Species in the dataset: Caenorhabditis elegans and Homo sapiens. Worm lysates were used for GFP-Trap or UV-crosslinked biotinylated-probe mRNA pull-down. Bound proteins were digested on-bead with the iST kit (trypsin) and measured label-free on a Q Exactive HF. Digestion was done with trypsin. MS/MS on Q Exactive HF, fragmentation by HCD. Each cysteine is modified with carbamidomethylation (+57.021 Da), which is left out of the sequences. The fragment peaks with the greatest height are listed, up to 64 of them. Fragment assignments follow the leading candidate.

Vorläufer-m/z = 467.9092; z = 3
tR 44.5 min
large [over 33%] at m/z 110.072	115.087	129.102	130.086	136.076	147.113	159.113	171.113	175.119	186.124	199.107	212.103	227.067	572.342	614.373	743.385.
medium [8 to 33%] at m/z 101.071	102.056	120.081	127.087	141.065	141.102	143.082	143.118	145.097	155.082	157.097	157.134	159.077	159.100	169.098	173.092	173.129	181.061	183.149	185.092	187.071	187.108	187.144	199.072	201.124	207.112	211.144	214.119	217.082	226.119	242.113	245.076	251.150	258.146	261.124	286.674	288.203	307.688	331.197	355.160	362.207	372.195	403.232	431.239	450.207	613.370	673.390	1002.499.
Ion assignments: y1 (147.113), y3 (431.239), y6 (743.385), y6++ (372.195), y9 (1002.499), b2 (214.119), y1-H2O (129.102), y1-NH3 (130.086), a2 (186.124), VGT internal (258.146), PSQH internal (450.207), immonium Q (101.071), immonium H (110.072), immonium F (120.081)
Proposed peptide: NVSVGTTPSQHFK (fairly confident)
Elemental formula: C61H96N18O20; Mass error: +0.7 ppm; Intensity explained: 29%; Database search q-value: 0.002; Species: Caenorhabditis elegans; Neutral mass: 1400.706 Da